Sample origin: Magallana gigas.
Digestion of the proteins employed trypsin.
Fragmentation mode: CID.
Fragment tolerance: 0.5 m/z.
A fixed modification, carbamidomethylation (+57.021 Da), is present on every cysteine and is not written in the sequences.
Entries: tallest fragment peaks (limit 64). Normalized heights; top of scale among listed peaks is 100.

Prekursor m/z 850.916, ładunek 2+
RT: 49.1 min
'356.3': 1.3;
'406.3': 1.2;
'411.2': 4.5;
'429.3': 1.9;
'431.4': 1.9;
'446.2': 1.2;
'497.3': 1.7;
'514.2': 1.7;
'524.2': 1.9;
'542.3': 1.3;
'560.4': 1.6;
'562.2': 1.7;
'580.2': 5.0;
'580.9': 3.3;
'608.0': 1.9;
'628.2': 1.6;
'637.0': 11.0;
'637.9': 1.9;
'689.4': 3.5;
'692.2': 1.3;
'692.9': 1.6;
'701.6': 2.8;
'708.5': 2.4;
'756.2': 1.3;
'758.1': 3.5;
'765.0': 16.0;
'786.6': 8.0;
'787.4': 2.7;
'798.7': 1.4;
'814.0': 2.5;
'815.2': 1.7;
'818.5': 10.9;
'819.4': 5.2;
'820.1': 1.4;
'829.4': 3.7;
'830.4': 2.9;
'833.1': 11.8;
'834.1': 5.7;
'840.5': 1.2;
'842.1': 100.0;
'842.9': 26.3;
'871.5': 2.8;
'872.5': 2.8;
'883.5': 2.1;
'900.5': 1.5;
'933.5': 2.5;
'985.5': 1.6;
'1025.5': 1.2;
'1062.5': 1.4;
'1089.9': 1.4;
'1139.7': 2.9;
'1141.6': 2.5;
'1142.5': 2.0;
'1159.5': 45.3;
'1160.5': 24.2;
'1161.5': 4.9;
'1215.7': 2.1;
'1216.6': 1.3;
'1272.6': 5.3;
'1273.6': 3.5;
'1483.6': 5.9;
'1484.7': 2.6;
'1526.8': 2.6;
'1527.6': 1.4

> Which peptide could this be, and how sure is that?
EGLELPEDEEEKKR (very strong, 99%)

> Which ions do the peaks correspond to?
411.2: b4-H2O; 580.2: y9++; 637.0: y10++; 689.4: y5; 701.6: y11++; 758.1: y12++; 786.6: y13++; 818.5: y6; 819.4: y6 M+1; 842.1: p-H2O++; 883.5: b8; 933.5: y7; 1159.5: y9; 1160.5: y9 M+1; 1272.6: y10; 1273.6: y10 M+1; 1526.8: b13; 1527.6: b13 M+1

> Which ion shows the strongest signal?
Peak m/z 842.1 -> p-H2O++: the whole peptide after loss of water.

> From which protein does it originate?
Histidine kinase/HSP90-like ATPase domain-containing protein (A0A8W8HTP1), residues 559 to 572; it is shared, with other genes numbering 6.